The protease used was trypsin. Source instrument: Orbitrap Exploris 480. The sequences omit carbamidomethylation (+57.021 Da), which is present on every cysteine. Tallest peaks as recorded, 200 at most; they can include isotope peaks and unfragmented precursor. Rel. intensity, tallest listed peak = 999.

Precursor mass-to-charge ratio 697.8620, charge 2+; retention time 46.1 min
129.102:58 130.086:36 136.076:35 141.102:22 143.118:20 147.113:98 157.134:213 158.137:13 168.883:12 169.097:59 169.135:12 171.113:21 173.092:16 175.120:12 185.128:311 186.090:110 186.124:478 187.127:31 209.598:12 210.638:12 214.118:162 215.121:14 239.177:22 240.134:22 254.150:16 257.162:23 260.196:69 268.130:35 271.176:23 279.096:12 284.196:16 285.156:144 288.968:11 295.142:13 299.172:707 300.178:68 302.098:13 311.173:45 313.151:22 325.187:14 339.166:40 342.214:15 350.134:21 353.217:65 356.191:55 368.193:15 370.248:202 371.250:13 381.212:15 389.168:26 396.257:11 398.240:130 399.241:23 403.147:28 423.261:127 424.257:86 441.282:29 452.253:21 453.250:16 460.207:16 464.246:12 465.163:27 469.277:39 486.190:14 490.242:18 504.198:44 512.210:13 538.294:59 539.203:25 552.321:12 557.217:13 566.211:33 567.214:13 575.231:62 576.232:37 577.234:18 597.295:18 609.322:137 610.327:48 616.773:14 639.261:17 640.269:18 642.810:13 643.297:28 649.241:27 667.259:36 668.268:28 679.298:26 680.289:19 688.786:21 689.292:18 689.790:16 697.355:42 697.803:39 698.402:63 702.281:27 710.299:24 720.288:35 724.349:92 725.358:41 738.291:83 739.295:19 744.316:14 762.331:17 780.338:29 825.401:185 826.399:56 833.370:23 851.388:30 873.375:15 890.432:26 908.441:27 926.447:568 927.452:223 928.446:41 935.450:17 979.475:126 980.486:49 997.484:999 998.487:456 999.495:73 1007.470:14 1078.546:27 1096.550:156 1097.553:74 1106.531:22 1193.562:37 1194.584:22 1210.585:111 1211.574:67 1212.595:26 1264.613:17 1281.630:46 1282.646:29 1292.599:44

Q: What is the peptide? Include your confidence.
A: LANVATTDADYIK
Confidence: 99%

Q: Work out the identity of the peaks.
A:
| m/z | ion |
|---|---|
| 147.113 | y1+ +K |
| 260.196 | y2+ +I |
| 423.261 | y3+ +Y |
| 538.294 | y4+ +D |
| 609.322 | y5+ +A |
| 724.349 | y6+ +D |
| 825.401 | y7+ +T |
| 926.447 | y8+ +T |
| 997.484 | y9+ +A |
| 1096.550 | y10+ +V |
| 1210.585 | y11+ +N |
| 1281.630 | y12+ +A |
| 185.128 | b2+ +LA |
| 299.172 | b3+ +N |
| 398.240 | b4+ +V |
| 469.277 | b5+ +A |
| 129.102 | y1-H2O+ |
| 130.086 | y1-NH3+ |
| 908.441 | y8-H2O+ |
| 979.475 | y9-H2O+ |
| 490.242 | y9-H2O++ |
| 1078.546 | y10-H2O+ |
| 1193.562 | y11-NH3+ |
| 597.295 | y11-NH3++ |
| 1264.613 | y12-NH3+ |
| 381.212 | b4-NH3+ |
| 452.253 | b5-NH3+ |
| 552.321 | b6-H2O+ |
| 157.134 | a2+ |
| 271.176 | a3+ |
| 370.248 | a4+ |
| 441.282 | a5+ |
| 143.118 | int. VA-CO |
| 171.113 | int. VA |
| 173.092 | int. AT |
| 186.124 | int. NV-CO |
| 214.118 | int. NV |
| 279.096 | int. DY |
| 285.156 | int. ANV |
| 302.098 | int. DAD |
| 350.134 | int. ADY |
| 356.191 | int. ANVA |
| 389.168 | int. ATTD |
| 403.147 | int. TDAD |
| 465.163 | int. DADY |
| 136.076 | imm. Y |
| 158.137 | a2+ 13C |
| 187.127 | int. NV-CO 13C |
| 215.121 | int. NV 13C |
| 300.178 | b3+ 13C |
| 371.250 | a4+ 13C |
| 399.241 | b4+ 13C |
| 610.327 | y5+ 13C |
| 725.358 | y6+ 13C |
| 826.399 | y7+ 13C |
| 927.452 | y8+ 13C |
| 980.486 | y9-H2O+ 13C |
| 998.487 | y9+ 13C |
| 999.495 | y9+ 13C2 |
| 1097.553 | y10+ 13C |

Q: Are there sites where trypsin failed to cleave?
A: Count: 0.

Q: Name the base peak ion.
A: The signal at m/z 997.484 corresponds to y9+, namely the last 9 residues (ATTDADYIK), charge 1+.

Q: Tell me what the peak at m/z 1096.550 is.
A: What appears at m/z 1096.550 is y10+, namely the last 10 residues (VATTDADYIK), charge 1+.